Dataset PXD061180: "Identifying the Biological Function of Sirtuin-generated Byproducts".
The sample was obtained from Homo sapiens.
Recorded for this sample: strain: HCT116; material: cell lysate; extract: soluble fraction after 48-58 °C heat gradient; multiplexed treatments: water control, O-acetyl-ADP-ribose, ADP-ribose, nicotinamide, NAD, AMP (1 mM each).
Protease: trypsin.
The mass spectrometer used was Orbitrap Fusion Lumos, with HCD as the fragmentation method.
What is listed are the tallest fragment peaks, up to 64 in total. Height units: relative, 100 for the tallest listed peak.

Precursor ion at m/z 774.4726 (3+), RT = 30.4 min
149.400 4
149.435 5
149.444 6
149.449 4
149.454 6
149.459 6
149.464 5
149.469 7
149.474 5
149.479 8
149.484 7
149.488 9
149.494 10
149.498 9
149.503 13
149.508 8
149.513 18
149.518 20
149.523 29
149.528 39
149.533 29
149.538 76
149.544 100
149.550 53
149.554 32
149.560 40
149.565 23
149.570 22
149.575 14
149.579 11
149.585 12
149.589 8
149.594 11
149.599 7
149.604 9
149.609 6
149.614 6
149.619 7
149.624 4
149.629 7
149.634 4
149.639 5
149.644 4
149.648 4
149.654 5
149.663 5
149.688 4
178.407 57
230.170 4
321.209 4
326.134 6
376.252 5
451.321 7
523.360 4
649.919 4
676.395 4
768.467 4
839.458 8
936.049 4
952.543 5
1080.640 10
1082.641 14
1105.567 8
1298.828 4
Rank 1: [TMTpro]-ATAGAYIASQTVK[TMTpro]K[TMTpro]
Estimated probability: 0.90
Modified residues: a TMTpro tag on the N-terminus, a TMTpro tag on K13 and a TMTpro tag on K14
Elemental formula: C86[13C]21H180N20[15N]6O29
Calculated mass: 2320.3936 Da
Precursor mass error: +1.0 ppm
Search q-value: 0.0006
Protein: Proteasome subunit beta type-5 (PSMB5, P28074)
Protein positions: 79-92
Species: Homo sapiens
Residues the ladder does not order: T2-A5, S9-K13
Interpreted peaks: 376.25 b1; 451.32 y1; 649.92 y6 2+; 676.40 b5; 768.47 prec-H2O 3+; 839.46 b6; 936.05 b13 2+; 952.54 b7; 1298.83 y6